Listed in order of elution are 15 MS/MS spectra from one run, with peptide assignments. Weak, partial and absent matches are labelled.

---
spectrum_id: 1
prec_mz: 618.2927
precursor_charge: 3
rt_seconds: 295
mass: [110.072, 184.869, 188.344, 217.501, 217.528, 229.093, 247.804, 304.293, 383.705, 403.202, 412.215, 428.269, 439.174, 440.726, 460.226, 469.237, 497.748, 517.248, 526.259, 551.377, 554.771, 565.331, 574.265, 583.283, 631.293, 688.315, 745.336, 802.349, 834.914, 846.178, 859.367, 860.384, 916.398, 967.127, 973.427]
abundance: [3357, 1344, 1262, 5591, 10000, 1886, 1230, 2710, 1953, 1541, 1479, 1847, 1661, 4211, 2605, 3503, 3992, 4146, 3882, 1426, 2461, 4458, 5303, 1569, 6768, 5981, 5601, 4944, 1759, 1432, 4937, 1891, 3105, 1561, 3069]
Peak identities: 631.293 = y9, 688.315 = y10, 745.336 = y11, 574.265 = y8, 802.349 = y12, 859.367 = y13, 565.331 = b3, 440.726 = b8²⁺, 517.248 = y7, 497.748 = b10²⁺, 526.259 = b11²⁺, 469.237 = b9²⁺, 110.072 = imm(H), 916.398 = y14, 973.427 = y15, 460.226 = y6, 554.771 = b12²⁺, 383.705 = b6²⁺, 229.093 = GGGG internal, 428.269 = b2, 583.283 = b13²⁺, 403.202 = y5, 412.215 = b7²⁺
Proposed sequence: [TMT6plex]-PTHSGGGGGGGGGGGGGGGGGGR
Certainty: 0.99
Alternatives: none
Precursor error: +2.1 ppm | Protein: Transformer 2 alpha (Tra2a, A0A8J8Y9E0) | Residues: 237-259 | Organism: Rattus norvegicus | Precursor neutral mass: 1851.856 Da | Stretches of unproven order: P1-T2, S4-G6, G19-R23

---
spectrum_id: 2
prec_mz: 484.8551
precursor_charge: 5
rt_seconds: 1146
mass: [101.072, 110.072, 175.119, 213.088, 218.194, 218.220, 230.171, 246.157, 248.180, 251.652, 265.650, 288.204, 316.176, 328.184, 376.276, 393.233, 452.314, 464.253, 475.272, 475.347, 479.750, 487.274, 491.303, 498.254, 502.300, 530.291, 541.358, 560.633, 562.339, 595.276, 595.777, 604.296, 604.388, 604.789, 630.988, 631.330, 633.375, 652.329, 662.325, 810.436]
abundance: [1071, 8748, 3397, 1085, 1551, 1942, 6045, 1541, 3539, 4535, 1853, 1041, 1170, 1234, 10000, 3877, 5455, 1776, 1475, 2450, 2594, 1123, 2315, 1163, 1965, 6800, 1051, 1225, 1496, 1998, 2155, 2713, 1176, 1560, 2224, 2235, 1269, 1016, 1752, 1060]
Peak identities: 376.276 = y1, 110.072 = imm(H), 530.291 = b2, 230.171 = whole tag, 393.233 = b1, 604.296 = y9²⁺, 491.303 = y2, 630.988 = y13³⁺, 595.777 = y9-NH3²⁺, 502.300 = a2, 265.650 = b2²⁺, 246.157 = y2²⁺, 562.339 = y3, 633.375 = y4, 498.254 = y7²⁺, 213.088 = PD internal
Proposed sequence: [TMT6plex]-YHPDK[TMT6plex]NPDNPEAADK[TMT6plex] plus a sodium ion in place of a proton (+21.982 Da), site not determined
Certainty: 0.90
Alternatives: none
Protein: DnaJ homolog subfamily C member 5 (Dnajc5, P60905) | Residues: 42-56 | Organism: Rattus norvegicus | Precursor neutral mass: 2419.239 Da

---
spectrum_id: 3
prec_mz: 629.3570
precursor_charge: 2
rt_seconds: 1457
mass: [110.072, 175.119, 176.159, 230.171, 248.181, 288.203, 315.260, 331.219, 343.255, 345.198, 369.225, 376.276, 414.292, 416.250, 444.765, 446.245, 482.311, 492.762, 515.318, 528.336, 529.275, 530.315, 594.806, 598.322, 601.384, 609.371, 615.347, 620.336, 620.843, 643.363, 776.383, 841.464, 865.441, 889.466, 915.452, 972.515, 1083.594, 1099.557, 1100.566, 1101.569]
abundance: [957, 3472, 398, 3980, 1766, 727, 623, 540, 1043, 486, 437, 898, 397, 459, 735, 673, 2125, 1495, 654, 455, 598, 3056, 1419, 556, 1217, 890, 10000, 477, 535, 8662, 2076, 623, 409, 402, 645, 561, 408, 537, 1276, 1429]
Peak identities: 615.347 = y5, 643.363 = b4, 230.171 = whole tag, 175.119 = y1, 343.255 = b1, 915.452 = y8, 315.260 = a1, 841.464 = b6, 598.322 = y5-NH3, 620.843 = precursor-NH3²⁺, 528.336 = b3, 1083.594 = b8, 414.292 = b2
Proposed sequence: [TMT6plex]-LANDPTIER
Certainty: 0.98
Alternatives: none
Precursor error: +5.3 ppm | Precursor neutral mass: 1256.699 Da | Stretches of unproven order: P5-T6, I7-E8

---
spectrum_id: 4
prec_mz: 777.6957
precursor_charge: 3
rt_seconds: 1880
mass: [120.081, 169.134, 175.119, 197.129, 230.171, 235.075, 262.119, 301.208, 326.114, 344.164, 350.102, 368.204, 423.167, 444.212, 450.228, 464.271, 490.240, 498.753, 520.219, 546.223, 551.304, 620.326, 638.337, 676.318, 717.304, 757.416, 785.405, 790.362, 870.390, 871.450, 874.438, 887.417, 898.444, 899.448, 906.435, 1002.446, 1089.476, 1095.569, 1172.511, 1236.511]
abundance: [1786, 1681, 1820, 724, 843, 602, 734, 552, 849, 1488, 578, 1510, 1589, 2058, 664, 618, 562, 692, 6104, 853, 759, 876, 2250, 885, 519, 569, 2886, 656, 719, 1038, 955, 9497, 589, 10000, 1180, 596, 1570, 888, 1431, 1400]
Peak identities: 899.448 = b6, 887.417 = y7, 520.219 = y4, 785.405 = b5, 638.337 = b4, 444.212 = y7²⁺, 175.119 = y1, 120.081 = imm(F), 169.134 = PV-CO internal, 423.167 = y3, 1089.476 = y9, 368.204 = PNR internal, 344.164 = PVM[Oxidation] internal, 1172.511 = y10-CH4SO, 1236.511 = y10, 906.435 = b14²⁺, 871.450 = a6, 1095.569 = b8, 676.318 = y5, 620.326 = b4-H2O, 546.223 = PVM[Oxidation]SD internal, 326.114 = y2, 230.171 = whole tag, 551.304 = b3, 262.119 = FN internal, 197.129 = PV internal, 870.390 = y7-NH3, 790.362 = y6, 464.271 = b2, 235.075 = M[Oxidation]S internal, 1002.446 = y8, 350.102 = M[Oxidation]SD internal, 301.208 = b1
Proposed sequence: [TMT6plex]-AYSSFNPVM[Oxidation]SDPNRPPC[Trioxidation]R
Certainty: 0.90
Alternatives: none
Precursor error: +1.3 ppm | Protein: Carboxypeptidase E (Cpe, P15087) | Residues: 284-301 | Organism: Rattus norvegicus | Precursor neutral mass: 2330.065 Da | Stretches of unproven order: P7-V8

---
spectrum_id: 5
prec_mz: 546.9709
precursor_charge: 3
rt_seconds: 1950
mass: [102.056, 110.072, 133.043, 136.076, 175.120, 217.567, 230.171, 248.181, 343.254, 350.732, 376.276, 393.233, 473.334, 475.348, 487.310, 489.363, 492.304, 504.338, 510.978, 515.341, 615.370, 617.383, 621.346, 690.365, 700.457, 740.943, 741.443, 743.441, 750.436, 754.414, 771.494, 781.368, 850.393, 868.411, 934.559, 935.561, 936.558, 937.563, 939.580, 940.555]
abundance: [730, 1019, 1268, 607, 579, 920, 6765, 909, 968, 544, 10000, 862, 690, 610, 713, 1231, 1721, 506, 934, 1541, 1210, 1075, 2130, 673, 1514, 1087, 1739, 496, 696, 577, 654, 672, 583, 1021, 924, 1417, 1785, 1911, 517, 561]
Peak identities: 376.276 = y1, 230.171 = whole tag, 621.346 = b3, 492.304 = b2, 700.457 = y4, 133.043 = imm(C(cam)), 868.411 = b5, 393.233 = b1, 102.056 = imm(E), 487.310 = y2-NH3, 781.368 = b4, 771.494 = y5, 136.076 = imm(Y), 850.393 = b5-H2O, 350.732 = y4²⁺, 504.338 = y2
Proposed sequence: [TMT6plex]-YVEC[Carbamidomethyl]SALT[Dehydrated]QK[TMT6plex]
Certainty: 0.85
Alternatives: none
Precursor error: +3.4 ppm | Precursor neutral mass: 1637.891 Da | Stretches of unproven order: L7-T8

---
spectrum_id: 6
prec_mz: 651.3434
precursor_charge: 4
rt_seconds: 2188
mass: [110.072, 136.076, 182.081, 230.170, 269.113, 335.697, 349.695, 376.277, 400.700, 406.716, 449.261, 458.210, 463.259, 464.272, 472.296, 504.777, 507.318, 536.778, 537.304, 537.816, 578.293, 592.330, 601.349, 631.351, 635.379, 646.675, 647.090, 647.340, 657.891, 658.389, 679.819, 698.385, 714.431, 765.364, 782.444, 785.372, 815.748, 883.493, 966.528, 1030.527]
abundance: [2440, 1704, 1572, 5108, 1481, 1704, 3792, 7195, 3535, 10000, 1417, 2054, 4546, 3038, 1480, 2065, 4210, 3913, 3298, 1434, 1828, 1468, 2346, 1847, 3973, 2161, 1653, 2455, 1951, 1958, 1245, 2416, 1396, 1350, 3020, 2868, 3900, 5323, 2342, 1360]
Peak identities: 376.277 = y1, 230.170 = whole tag, 647.340 = precursor-NH3⁴⁺ isotope, 601.349 = b6²⁺, 458.210 = y5²⁺, 658.389 = b7²⁺ isotope, 657.891 = b7²⁺, 647.090 = precursor-NH3⁴⁺, 592.330 = b6-H2O²⁺, 714.431 = b8²⁺, 765.364 = y10²⁺
Proposed sequence: [TMT6plex]-K[TMT6plex]LEEDQIIMEDQNC[Carbamidomethyl]K[TMT6plex] + a sodium ion in place of a proton (+21.982 Da) (site open)
Certainty: 0.40
Alternatives: none
Precursor neutral mass: 2601.344 Da

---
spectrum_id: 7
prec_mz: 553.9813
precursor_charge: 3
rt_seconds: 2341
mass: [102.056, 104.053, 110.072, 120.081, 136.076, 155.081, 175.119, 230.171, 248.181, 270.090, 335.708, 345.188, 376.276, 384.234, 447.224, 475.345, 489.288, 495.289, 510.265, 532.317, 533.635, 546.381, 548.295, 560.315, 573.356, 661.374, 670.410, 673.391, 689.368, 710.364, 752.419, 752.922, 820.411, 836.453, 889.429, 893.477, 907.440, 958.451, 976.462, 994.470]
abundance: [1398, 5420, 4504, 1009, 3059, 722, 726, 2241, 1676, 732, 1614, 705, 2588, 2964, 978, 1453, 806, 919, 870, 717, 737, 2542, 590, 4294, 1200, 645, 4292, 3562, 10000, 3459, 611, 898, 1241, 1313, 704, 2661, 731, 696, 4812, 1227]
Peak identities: 670.410 = y5, 673.391 = b4, 136.076 = imm(Y), 384.234 = y6²⁺, 893.477 = b6, 376.276 = y1, 230.171 = whole tag, 335.708 = y5²⁺, 836.453 = b5, 573.356 = y4, 447.224 = b2, 532.317 = a3
Proposed sequence: [TMT6plex]-GC[Carbamidomethyl]LLYGPPGT[Dehydrated]GK[TMT6plex]
Certainty: 0.85
Alternatives: none
Precursor error: +0.0 ppm | Protein: 26S proteasome regulatory subunit 10B (Psmc6, A6KDZ6) | Residues: 183-194 | Organism: Rattus norvegicus | Precursor neutral mass: 1658.922 Da | Stretches of unproven order: G1-C2, G9-G11

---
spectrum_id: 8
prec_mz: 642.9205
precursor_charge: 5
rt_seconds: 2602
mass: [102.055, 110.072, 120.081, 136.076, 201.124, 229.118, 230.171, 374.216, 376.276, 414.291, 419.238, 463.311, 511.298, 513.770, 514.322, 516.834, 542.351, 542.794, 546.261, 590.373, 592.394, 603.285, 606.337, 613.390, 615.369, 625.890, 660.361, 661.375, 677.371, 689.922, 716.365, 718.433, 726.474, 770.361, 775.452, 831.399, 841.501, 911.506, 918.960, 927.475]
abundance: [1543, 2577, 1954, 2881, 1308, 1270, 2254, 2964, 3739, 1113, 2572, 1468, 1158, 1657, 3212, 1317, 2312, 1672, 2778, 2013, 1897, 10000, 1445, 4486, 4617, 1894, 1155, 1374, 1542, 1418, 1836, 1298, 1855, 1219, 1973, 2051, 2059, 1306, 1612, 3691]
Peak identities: 603.285 = y7, 613.390 = b4, 927.475 = b16²⁺, 374.216 = y4, 546.261 = y6, 542.351 = b3, 230.171 = whole tag, 841.501 = b6, 831.399 = y9, 726.474 = b5, 716.365 = y8, 918.960 = b16-NH3²⁺, 102.055 = imm(E)
Proposed sequence: [TMT6plex]-LQAALDNEAGGRPAMEPGN[Deamidated]GSLDLGGDAAGR
Certainty: 0.90
Alternatives: none
Precursor error: +2.7 ppm | Protein: Heterogeneous nuclear ribonucleoprotein U (Hnrnpu, Q6IMY8) | Residues: 38-68 | Organism: Rattus norvegicus | Precursor neutral mass: 3209.566 Da | Stretches of unproven order: L1-A3, N7-E16, P17-L22, G26-D27, A28-R31

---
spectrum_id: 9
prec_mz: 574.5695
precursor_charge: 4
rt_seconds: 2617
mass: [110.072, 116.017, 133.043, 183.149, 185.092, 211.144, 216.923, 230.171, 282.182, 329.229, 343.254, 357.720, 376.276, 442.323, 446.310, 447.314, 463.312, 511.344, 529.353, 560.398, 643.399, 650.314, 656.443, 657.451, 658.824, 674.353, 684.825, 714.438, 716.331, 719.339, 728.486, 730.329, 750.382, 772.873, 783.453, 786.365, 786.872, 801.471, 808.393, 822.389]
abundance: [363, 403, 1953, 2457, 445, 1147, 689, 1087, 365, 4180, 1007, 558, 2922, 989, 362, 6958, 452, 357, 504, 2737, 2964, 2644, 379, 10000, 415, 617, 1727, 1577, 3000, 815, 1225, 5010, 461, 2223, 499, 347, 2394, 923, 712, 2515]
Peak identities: 447.314 = y2, 643.399 = b4, 376.276 = y1, 560.398 = y3, 133.043 = imm(C(cam)), 714.438 = b5, 230.171 = whole tag, 343.254 = b1, 442.323 = b2, 801.471 = b6, 529.353 = b3, 783.453 = b6-H2O, 511.344 = b3-H2O
Proposed sequence: [TMT6plex]-IVSNASC[Carbamidomethyl]TTNC[Carbamidomethyl]LALLAK[TMT6plex] via the M+1 peak
Certainty: 0.45
Alternatives: [TMT6plex]-IVSNASC[Carbamidomethyl]TTN[Deamidated]C[Carbamidomethyl]LALLAK[TMT6plex] (0.45)
Protein: Glyceraldehyde-3-phosphate dehydrogenase, pseudogene 1 (Gapdh-ps1, A0A8I6AAX6) | Residues: 139-155 | Organism: Rattus norvegicus | Precursor neutral mass: 2294.249 Da (M+1 peak)

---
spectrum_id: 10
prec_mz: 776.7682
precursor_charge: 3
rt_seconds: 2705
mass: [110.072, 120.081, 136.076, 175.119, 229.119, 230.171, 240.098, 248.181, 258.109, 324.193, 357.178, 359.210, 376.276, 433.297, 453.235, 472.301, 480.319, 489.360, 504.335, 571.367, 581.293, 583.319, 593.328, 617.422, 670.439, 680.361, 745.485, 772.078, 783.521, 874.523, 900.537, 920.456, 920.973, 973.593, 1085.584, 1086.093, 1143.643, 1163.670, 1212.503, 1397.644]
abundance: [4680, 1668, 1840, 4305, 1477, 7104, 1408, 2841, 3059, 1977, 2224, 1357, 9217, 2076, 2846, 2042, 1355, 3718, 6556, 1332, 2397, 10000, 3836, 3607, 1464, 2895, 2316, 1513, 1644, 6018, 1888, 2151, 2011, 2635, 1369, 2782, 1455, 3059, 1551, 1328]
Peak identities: 583.319 = y8²⁺, 376.276 = y1, 230.171 = whole tag, 110.072 = imm(H), 489.360 = y2, 1163.670 = b8, 920.456 = b14²⁺, 472.301 = b2, 783.521 = b5, 670.439 = b4, 359.210 = b1, 571.367 = b3
Proposed sequence: [TMT6plex]-EIVVIHQDPEALEDIK[TMT6plex], carrying a sodium ion in place of a proton (+21.982 Da) at an undetermined site
Certainty: 0.90
Alternatives: none
Protein: Isoleucine--tRNA ligase, cytoplasmic (Iars1, F1LS86) | Residues: 849-864 | Organism: Rattus norvegicus | Precursor neutral mass: 2327.283 Da

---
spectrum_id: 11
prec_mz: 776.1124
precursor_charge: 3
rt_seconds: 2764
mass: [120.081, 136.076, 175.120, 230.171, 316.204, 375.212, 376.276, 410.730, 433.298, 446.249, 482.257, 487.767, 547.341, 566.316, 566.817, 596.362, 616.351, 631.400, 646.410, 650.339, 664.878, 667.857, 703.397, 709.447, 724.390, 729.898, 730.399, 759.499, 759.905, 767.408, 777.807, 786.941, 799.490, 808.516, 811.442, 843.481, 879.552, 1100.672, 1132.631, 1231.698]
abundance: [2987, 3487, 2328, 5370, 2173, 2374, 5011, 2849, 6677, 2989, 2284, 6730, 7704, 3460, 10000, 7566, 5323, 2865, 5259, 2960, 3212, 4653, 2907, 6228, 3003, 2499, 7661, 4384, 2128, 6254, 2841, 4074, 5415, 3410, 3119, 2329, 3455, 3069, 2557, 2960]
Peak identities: 596.362 = y3, 487.767 = b8-H2O²⁺, 433.298 = y2, 709.447 = y4, 230.171 = whole tag, 376.276 = y1, 667.857 = b11²⁺, 136.076 = imm(Y), 879.552 = y6, 808.516 = y5, 724.390 = b12²⁺, 446.249 = b7²⁺, 410.730 = b6²⁺, 375.212 = b5²⁺, 482.257 = b2, 759.905 = b13²⁺
Proposed sequence: [TMT6plex]-DHPAVAATLNN[Deamidated]LAVLYGK[TMT6plex]
Certainty: 0.50
Alternatives: [TMT6plex]-DHPAVAATLN[Deamidated]NLAVLYGK[TMT6plex] (0.45)
Precursor neutral mass: 2325.315 Da

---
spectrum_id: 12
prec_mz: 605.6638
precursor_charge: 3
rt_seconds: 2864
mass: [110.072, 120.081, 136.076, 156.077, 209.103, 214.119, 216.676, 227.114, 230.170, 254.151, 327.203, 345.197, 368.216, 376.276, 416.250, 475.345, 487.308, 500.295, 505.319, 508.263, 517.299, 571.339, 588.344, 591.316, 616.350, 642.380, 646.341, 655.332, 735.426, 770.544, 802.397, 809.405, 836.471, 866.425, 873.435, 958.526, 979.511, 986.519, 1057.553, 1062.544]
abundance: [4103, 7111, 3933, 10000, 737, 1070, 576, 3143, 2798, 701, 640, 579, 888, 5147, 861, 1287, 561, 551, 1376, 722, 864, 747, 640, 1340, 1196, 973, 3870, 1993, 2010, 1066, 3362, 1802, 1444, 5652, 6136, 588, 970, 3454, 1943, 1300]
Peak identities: 120.081 = imm(F), 866.425 = b5, 376.276 = y1, 136.076 = imm(Y), 646.341 = b3, 230.170 = whole tag, 735.426 = y4, 809.405 = b4, 836.471 = y5, 505.319 = y2, 1062.544 = b7-H2O, 979.511 = b6, 368.216 = y4²⁺, 517.299 = b2, 416.250 = b1, 487.308 = y2-H2O
Proposed sequence: [TMT6plex]-WTEYGLTFT[Dehydrated]EK[TMT6plex]
Certainty: 0.85
Alternatives: none
Precursor error: +2.2 ppm | Protein: Non-selective voltage-gated ion channel VDAC1 (Vdac1, Q9Z2L0) | Residues: 64-74 | Organism: Rattus norvegicus | Precursor neutral mass: 1813.970 Da | Stretches of unproven order: F8-T9

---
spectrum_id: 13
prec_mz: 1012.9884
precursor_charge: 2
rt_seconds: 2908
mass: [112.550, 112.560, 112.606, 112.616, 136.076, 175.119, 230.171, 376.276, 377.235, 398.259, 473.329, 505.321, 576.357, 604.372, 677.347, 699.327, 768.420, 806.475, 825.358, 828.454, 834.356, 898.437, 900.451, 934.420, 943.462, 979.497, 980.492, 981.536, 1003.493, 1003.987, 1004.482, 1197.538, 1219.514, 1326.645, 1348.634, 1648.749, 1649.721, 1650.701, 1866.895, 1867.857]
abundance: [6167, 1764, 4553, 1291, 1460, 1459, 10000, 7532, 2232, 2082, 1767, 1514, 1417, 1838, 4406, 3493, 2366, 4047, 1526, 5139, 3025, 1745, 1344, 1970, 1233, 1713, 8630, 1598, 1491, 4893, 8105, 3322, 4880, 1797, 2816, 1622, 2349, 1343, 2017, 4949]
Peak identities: 230.171 = whole tag, 1004.482 = precursor-NH3²⁺, 376.276 = y1, 1003.987 = precursor-H2O²⁺, 1219.514 = b8, 677.347 = b4, 806.475 = y5, 1348.634 = y9, 1649.721 = b12, 377.235 = b1, 1648.749 = y12, 505.321 = y2, 576.357 = y3, 943.462 = y6
Proposed sequence: [TMT6plex]-FNADEFEDMVAEK[TMT6plex] with a sodium ion in place of a proton (+21.982 Da); the site is not settled
Certainty: 0.90
Alternatives: none
Precursor neutral mass: 2023.962 Da

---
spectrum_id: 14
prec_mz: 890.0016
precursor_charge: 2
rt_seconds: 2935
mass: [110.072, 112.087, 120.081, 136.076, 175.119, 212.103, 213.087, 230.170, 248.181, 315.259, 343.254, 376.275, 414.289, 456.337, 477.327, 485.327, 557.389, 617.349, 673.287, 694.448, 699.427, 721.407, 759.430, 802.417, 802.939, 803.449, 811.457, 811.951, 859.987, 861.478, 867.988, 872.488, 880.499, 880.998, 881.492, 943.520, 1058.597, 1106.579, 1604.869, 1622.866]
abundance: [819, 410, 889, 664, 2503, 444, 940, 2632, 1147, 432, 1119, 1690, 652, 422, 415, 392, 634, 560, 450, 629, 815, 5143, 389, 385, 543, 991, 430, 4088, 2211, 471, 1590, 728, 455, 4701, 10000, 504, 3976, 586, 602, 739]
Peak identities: 881.492 = precursor-NH3²⁺, 721.407 = b5, 880.998 = precursor-H2O²⁺, 1058.597 = y10, 230.170 = whole tag, 175.119 = y1, 343.254 = b1, 414.289 = b2, 1604.869 = b14, 315.259 = a1, 112.087 = imm(R-NH3), 485.327 = b3
Proposed sequence: [TMT6plex]-LAAVDATVNQVLASR and a sodium ion in place of a proton (+21.982 Da), position not fixed by the fragments
Certainty: 0.35
Alternatives: none
Precursor neutral mass: 1777.989 Da

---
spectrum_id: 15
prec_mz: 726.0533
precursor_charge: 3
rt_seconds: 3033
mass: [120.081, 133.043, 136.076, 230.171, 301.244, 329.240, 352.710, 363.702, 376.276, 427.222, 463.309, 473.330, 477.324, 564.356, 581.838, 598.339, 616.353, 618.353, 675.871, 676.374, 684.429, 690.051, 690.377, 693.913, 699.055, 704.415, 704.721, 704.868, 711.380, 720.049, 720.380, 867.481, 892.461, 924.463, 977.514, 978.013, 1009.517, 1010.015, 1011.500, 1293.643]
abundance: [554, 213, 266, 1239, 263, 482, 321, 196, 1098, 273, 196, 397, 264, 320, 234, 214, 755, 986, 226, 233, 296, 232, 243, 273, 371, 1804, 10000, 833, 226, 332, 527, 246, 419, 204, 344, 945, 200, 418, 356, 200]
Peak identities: 704.721 = precursor-CH4SO³⁺, 704.415 = y5-CH4SO, 230.171 = whole tag, 376.276 = y1, 720.380 = precursor-NH3³⁺, 329.240 = b1, 892.461 = y14-CH4SO²⁺, 720.049 = precursor-H2O³⁺, 564.356 = y3, 684.429 = b4, 477.324 = y2, 301.244 = a1, 711.380 = y4, 924.463 = y14²⁺
Proposed sequence: [TMT6plex]-VINQILTEMDGM[Oxidation]STK[TMT6plex] plus a sodium ion in place of a proton (+21.982 Da), site not determined
Certainty: 0.40
Alternatives: none
Precursor neutral mass: 2175.138 Da

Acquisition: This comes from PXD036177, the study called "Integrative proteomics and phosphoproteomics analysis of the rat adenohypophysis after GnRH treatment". Sampled organism(s): Rattus norvegicus. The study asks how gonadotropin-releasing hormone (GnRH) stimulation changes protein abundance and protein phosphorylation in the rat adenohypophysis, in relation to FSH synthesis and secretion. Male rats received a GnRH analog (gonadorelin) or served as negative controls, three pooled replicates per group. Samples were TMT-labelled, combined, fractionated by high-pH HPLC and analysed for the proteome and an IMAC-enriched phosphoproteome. Adenohypophysis lysed in 8 M urea, reduced, alkylated, trypsin digested, TMT labelled, high-pH reverse-phase fractionated, IMAC phosphopeptide enrichment; EASY-nLC 1200 nanoLC coupled to Q Exactive HF-X, DDA, MaxQuant. Sample conditions: material: adenohypophysis; multiplexed conditions: negative control and GnRH (gonadorelin) treated. The digesting enzyme was trypsin. Fragmentation = HCD.